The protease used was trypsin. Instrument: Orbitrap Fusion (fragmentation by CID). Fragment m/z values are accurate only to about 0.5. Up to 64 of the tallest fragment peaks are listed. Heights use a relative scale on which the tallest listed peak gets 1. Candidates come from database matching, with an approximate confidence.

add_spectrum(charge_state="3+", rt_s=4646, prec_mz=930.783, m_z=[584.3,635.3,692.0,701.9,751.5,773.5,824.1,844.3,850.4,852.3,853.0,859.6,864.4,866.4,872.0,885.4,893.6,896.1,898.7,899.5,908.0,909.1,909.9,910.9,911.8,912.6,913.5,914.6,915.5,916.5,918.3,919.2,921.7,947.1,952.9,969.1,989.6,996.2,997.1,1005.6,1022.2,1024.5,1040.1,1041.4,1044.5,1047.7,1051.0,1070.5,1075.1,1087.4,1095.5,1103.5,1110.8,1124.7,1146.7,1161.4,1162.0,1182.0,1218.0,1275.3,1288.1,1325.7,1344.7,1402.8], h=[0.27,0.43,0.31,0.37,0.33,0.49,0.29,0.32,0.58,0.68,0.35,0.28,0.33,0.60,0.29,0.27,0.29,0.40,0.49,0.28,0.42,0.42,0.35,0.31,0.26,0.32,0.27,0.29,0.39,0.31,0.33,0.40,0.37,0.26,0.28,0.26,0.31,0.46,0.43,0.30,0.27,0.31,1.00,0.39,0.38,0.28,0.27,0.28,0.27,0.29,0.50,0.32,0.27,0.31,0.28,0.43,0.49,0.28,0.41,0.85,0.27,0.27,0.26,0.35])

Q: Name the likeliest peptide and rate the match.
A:
  IQNLDQSC[Carbamidomethyl]QGTYIC[Carbamidomethyl]QAHGPWGK[TMT6plex] - 99%

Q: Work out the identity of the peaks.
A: y12++ = 824.1; y13++ = 852.3; y16++ = 1040.1; y18++ = 1161.4; y19++ = 1218.0; y20++ = 1275.3; b5 = 584.3; b9 = 1087.4; b9-NH3 = 1070.5; y5 or y11++ = 773.5

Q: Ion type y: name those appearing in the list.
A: y12, y13, y16, y18, y19 and y20.

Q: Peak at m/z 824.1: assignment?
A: The signal at m/z 824.1 is annotated y12++: the last 12 residues (TYICQAHGPWGK), charge 2+.

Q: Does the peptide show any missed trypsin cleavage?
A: Count: 0.

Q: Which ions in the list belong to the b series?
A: b5 and b9.